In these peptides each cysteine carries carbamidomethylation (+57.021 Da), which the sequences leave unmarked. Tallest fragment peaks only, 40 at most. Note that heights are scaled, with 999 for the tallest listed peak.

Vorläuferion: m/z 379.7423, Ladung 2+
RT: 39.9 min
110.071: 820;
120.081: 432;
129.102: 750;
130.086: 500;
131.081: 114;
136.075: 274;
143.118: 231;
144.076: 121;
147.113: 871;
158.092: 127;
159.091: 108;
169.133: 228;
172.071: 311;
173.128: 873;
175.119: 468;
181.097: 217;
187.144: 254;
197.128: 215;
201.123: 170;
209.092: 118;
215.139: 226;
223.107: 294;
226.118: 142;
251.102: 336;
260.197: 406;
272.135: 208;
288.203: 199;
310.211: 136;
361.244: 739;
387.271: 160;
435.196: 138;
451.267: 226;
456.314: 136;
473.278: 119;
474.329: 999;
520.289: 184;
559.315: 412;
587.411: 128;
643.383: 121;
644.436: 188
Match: NGLITLK - firm, 99%
Molecular formula: C34H63N9O10; Calculated mass: 757.4698 Da; Explained intensity: 41%; Backbone bonds with an ion: 6 of 6; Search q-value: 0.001; Neutral mass: 757.470 Da
Fragment assignments:
mz,ion
129.102,y1-H2O
130.086,y1-NH3
144.076,a2
147.113,y1
172.071,b2
260.197,y2
361.244,y3
456.314,y4-H2O
474.329,y4
587.411,y5
644.436,y6

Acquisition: The proteins underwent trypsin digestion. For these measurements the instrument was Q Exactive HF and fragmentation was done by HCD.